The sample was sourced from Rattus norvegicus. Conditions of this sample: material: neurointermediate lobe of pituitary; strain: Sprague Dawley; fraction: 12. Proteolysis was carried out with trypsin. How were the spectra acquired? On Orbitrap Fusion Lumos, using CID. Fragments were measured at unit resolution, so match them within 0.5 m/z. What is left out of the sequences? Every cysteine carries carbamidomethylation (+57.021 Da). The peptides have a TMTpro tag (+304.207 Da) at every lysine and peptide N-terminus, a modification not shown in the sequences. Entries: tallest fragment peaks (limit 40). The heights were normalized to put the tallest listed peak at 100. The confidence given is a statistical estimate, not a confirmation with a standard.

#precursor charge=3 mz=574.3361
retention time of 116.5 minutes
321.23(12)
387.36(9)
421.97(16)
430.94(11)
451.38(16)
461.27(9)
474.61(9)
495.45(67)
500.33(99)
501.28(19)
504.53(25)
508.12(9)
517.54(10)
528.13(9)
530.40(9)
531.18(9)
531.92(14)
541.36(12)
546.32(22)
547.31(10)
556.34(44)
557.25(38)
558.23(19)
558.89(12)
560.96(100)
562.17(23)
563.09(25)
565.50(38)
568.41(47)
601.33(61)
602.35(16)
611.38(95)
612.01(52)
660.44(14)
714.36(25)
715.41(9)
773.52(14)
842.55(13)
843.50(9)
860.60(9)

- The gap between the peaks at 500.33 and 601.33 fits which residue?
  Subtraction gives 101.00, which matches the residue mass of threonine (T) (101.05).

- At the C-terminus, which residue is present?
  Arginine (R).

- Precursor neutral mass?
  The neutral mass is 1719.986 Da, from (m/z − 1.00728) × 3.

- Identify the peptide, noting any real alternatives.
    EILLSFLTPGGNR	secure

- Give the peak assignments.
  495.45 b(6)-H2O++, 500.33 y(5)+, 501.28 y(5)+ 13C, 504.53 b(6)++, 560.96 b(7)++, 568.41 prec-H2O+++, 601.33 y(6)+, 602.35 y(6)+ 13C, 611.38 b(8)++, 660.44 b(3)+, 714.36 y(7)+, 715.41 y(7)+ 13C, 773.52 b(4)+, 842.55 b(5)-H2O+, 843.50 b(5)-H2O+ 13C, 860.60 b(5)+

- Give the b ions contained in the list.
  b3, b4, b5, b6, b7 and b8.